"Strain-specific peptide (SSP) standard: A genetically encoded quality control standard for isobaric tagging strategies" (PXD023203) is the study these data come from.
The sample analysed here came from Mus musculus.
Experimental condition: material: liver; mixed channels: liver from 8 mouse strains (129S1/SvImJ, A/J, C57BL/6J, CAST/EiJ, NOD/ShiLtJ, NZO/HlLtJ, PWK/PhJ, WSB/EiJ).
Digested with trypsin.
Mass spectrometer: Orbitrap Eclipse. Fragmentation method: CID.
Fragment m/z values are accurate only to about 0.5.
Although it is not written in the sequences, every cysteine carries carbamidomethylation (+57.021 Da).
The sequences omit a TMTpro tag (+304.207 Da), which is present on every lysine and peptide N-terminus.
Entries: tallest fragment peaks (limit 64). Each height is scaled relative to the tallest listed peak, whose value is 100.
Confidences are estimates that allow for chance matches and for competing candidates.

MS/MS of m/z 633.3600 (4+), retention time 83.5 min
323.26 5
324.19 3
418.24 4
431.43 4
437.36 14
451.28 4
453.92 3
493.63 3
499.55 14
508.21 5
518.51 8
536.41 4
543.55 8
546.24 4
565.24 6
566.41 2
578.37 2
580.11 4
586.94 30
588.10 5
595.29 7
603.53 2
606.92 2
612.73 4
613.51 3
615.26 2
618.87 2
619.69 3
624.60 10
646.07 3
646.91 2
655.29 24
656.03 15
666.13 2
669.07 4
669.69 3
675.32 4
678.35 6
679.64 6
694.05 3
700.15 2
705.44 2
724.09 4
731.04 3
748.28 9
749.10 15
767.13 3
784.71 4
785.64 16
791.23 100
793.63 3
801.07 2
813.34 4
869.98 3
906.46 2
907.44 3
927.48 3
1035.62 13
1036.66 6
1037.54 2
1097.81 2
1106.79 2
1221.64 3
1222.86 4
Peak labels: 451.28 y1 +K | 618.87 y8²⁺ | 748.28 y10²⁺ +VC | 499.55 y10³⁺ | 418.24 b1 +I | 1035.62 b6 | 1036.66 b6 isotope
Call: IDFLLEVCSRSINVEK - 90%
Modifications: only the fixed ones | Formula: C100[13C]14H190N24[15N]4O33S | Error: -0.5 ppm | Matched intensity: 11% | From protein: Integrator complex subunit 8 (Ints8, Q80V86) | Position in protein: 415-430 | Organism: Mus musculus